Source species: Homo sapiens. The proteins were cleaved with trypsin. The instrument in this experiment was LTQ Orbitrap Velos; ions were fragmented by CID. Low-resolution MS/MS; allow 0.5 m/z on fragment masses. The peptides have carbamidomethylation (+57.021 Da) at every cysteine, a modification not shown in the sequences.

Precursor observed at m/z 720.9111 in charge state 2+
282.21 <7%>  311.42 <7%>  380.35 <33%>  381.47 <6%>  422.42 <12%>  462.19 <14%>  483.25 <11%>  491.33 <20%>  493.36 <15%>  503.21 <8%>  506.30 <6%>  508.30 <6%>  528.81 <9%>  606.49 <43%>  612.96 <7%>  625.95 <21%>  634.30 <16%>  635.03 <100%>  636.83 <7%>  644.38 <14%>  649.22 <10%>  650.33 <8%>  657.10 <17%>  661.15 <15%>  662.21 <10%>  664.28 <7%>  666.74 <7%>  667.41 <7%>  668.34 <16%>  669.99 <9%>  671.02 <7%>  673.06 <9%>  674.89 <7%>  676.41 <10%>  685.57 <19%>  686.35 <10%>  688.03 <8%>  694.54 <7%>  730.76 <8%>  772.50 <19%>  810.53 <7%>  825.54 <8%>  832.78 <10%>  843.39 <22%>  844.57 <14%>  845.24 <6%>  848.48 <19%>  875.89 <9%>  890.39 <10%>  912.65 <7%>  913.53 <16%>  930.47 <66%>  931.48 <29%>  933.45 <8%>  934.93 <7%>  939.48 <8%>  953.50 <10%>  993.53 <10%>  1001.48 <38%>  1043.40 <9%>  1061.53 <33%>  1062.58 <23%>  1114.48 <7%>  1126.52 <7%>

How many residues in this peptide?
The peptide is 15 residues long.

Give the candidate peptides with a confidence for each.
1) TAGPIASAQK[+8.0142]QPAGK[+8.0142] 0.99

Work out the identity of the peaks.
380.35,y4
508.30,y5
644.38,y6
772.50,y7
843.39,y8
930.47,y9
1001.48,y10
1114.48,y11
606.49,y12++
635.03,y13++
933.45,b10
1061.53,b11
912.65,y9-H2O
913.53,y9-NH3
493.36,b6-H2O
1043.40,b11-H2O
483.25,a6
422.42,y8++ or b5-H2O
381.47,y4 M+1
844.57,y8 M+1
931.48,y9 M+1
1062.58,b11 M+1

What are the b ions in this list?
b10 and b11.

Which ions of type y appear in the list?
y4, y5, y6, y7, y8, y9, y10, y11, y12 and y13.